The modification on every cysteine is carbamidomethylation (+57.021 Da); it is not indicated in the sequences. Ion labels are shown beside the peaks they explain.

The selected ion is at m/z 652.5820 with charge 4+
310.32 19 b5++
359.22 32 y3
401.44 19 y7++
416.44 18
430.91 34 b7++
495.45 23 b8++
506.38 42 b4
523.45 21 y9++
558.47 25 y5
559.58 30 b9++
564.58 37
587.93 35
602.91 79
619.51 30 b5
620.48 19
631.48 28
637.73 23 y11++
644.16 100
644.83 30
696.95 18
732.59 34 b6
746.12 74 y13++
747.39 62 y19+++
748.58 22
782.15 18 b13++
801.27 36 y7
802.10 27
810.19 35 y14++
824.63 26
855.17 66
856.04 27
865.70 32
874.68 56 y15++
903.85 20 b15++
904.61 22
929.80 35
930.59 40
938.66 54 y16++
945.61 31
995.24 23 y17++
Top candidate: RLVHLLQEQSENDEDDKAQAIR (confidence 0.99)
Theoretical neutral mass: 2606.3049 Da | Error: -2.3 ppm | Matched intensity: 51% | Cleavages seen: 12 of 21 | Species: Trypanosoma brucei | Neutral mass: 2606.299 Da | Order taken from the database: R1-V3, S10-E11, N12-D13, E14-D15, D16-K17, A18-Q19, A20-R22

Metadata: Species sampled: Trypanosoma brucei brucei TREU927. The sample: strain: TREU927; material: affinity-purified mitoribosomal small subunit assembly intermediate. The protease used was trypsin. For these measurements the instrument was LTQ Orbitrap Elite. Fragments were measured at unit resolution, so match them within 0.5 m/z.